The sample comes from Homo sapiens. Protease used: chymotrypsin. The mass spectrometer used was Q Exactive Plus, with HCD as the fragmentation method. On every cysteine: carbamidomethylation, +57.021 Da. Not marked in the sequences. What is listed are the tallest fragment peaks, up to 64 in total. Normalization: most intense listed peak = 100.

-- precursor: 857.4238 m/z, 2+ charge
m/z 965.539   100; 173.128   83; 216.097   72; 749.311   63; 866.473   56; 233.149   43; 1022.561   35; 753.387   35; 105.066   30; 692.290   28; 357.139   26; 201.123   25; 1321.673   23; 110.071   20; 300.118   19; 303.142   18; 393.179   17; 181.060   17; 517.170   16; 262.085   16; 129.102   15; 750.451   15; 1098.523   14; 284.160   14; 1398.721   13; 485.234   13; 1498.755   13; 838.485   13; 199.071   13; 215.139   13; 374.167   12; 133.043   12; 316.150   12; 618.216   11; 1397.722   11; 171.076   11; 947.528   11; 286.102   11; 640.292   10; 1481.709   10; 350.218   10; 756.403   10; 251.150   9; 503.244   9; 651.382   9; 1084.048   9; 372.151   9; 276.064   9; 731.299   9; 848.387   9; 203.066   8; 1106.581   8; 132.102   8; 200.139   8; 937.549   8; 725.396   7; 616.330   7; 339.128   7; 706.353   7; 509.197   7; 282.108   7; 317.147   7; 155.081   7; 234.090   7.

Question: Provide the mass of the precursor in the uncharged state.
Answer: 1712.833 Da, which is the difference m/z − 1.00728 multiplied by 2.

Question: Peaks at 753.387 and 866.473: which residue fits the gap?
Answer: The spacing of 113.086 matches leucine or isoleucine (L/I), whose residue mass is 113.084.

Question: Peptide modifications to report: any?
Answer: None.

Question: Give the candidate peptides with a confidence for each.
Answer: SQSSLIHLVGPSDCTL (confidence 99%)

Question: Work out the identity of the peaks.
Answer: {"132.102": "y1", "233.149": "y2", "393.179": "y3", "692.290": "y6", "749.311": "y7", "848.387": "y8", "1098.523": "y10", "1498.755": "y14", "216.097": "b2", "503.244": "b5", "616.330": "b6", "753.387": "b7", "866.473": "b8", "965.539": "b9", "1022.561": "b10", "1321.673": "b13", "1481.709": "b14", "215.139": "y2-H2O", "731.299": "y7-H2O", "199.071": "b2-NH3", "286.102": "b3-NH3", "372.151": "b4-H2O", "485.234": "b5-H2O", "947.528": "b9-H2O", "725.396": "a7", "937.549": "a9", "155.081": "GP internal", "173.128": "SL-CO internal", "201.123": "SL internal", "203.066": "SD internal", "234.090": "CT-CO internal", "251.150": "IH internal", "262.085": "CT internal", "276.064": "DC internal", "282.108": "PSD-H2O internal", "300.118": "PSD internal", "350.218": "HLV internal", "357.139": "GPSD internal", "110.071": "immonium H", "133.043": "immonium C(cam)"}

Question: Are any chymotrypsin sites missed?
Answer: Missed sites: 2, after L5 and L8.